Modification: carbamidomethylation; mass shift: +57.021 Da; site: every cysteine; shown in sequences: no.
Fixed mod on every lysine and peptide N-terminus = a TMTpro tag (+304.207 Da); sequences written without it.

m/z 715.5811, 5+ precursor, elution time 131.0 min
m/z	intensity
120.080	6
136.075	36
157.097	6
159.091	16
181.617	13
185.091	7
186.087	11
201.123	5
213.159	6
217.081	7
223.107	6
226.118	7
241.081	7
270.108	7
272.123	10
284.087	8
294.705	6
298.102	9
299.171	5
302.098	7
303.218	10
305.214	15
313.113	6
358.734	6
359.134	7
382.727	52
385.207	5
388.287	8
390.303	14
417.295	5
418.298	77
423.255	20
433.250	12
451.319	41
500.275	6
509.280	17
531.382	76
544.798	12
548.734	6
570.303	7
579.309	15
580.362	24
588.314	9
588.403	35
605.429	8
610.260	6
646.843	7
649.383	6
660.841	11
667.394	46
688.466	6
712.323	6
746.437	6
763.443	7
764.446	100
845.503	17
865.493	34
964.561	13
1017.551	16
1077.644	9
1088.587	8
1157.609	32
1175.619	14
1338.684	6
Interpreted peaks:
451.319  y1
580.362  y2
667.394  y3
764.446  y4
382.727  y4^2
865.493  y5
433.250  y5^2
964.561  y6
1077.644  y7
418.298  b1
531.382  b2
588.403  b3
845.503  b5
1017.551  b7
1088.587  b8
1175.619  b9
1338.684  b10
649.383  y3-H2O
746.437  y4-H2O
1157.609  b9-H2O
390.303  a1
157.097  internal-GV
185.091  internal-PS
186.087  internal-GQ
201.123  internal-IS
213.159  internal-VI
217.081  internal-SE
272.123  internal-DGV
284.087  internal-EGD-H2O
299.171  internal-LGQ
302.098  internal-EGD
359.134  internal-WDG
385.207  internal-DGVI
136.075  immonium Y
159.091  immonium W
305.214  tag ion
Candidate: ILGQEGDASYLASEISTWDGVIVTPSEK - 0.99
Modified residues: only the fixed ones
Formula: C147[13C]14H255N33[15N]4O53
Theoretical neutral mass: 3572.8747 Da
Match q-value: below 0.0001
Precursor neutral mass: 3572.869 Da

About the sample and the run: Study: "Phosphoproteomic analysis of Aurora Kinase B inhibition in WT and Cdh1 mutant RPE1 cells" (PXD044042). The biological material was derived from Homo sapiens. Sample details: strain: RPE1; material: cells; tmt mix: wild type and Cdh1 mutant, barasertib and untreated. Cleavage enzyme: trypsin. The instrument was Orbitrap Eclipse, and the fragmentation method was HCD.